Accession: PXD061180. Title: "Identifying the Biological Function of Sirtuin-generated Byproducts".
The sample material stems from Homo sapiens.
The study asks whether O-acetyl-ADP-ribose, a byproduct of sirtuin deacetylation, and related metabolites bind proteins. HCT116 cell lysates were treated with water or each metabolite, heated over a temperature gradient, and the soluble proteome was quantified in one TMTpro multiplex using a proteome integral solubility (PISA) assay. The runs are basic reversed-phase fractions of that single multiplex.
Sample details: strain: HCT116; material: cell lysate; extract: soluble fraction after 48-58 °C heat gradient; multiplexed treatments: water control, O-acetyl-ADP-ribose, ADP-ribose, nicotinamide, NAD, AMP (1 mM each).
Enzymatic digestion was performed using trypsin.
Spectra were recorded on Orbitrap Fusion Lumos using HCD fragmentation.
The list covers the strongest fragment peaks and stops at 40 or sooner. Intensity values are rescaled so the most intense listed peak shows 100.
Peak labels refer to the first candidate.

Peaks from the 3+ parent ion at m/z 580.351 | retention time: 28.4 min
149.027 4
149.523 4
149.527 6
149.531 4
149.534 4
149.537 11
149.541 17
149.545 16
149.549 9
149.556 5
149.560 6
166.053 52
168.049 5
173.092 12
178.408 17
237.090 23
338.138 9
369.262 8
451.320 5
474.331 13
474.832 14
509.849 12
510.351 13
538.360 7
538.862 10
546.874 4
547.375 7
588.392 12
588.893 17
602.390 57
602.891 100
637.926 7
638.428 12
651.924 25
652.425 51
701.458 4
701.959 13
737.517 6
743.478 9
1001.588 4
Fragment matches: [(602.39, "b_6++"), (166.05, "y_1"), (651.92, "b_7++"), (237.09, "y_2"), (474.83, "b_3++ iso1"), (474.33, "b_3++"), (510.35, "b_4++ iso1"), (173.09, "y_2-CH4SO"), (509.85, "b_4++"), (338.14, "y_3"), (369.26, "b_1++"), (538.36, "b_5++"), (737.52, "b_1"), (701.46, "b_8++")]
First choice: (+304.21)-K(+304.21)PIAGQVVTAM(+15.99)
Confidence in the match: high
PTMs: a TMTpro tag on the N-terminus, a TMTpro tag on K1 and oxidation on M11; Molecular formula: C65[13C]14H137N15[15N]4O21S; Theoretical neutral mass: 1738.0308 Da; Intensity explained: 42%; Cleavages seen: 9 of 10; Source protein: Paxillin (PXN, P49023); Organism: Homo sapiens; Cleavage: one end was not made by the enzyme